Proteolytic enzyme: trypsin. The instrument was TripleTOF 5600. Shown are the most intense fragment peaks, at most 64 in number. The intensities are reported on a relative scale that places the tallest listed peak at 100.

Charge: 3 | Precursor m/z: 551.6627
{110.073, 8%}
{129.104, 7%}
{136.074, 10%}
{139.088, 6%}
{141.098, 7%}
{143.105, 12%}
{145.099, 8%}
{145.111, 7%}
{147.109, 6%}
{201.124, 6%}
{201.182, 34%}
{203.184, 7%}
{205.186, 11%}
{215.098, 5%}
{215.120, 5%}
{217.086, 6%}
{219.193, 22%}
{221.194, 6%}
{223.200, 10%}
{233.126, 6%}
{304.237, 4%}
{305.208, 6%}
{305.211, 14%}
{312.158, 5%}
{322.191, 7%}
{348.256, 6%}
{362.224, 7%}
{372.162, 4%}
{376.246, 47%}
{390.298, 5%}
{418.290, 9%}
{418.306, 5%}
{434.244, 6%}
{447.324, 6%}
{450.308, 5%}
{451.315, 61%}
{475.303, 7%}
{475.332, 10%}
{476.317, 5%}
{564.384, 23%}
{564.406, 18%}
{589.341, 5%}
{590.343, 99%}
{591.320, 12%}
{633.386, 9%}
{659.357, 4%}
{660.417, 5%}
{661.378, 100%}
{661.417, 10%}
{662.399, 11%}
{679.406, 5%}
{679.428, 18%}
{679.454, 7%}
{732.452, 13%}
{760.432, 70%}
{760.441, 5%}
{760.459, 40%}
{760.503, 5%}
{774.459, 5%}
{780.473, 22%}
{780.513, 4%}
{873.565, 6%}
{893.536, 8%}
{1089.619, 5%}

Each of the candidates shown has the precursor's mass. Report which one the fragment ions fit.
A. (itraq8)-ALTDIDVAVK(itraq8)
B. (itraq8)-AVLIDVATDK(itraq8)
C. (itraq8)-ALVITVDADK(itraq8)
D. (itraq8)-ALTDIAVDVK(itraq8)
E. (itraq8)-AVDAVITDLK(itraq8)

The answer is E.

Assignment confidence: very high, 99%
Peak annotations:
451.315,y1
564.406,y2
679.428,y3
780.473,y4
893.536,y5
376.246,b1
475.332,b2
590.343,b3
661.378,b4
760.459,b5
873.565,b6
1089.619,b8
661.417,y3-H2O
662.399,y3-NH3
348.256,a1
447.324,a2
633.386,a4
732.452,a5
215.098,internal-VD
217.086,internal-TD
305.211,tag ion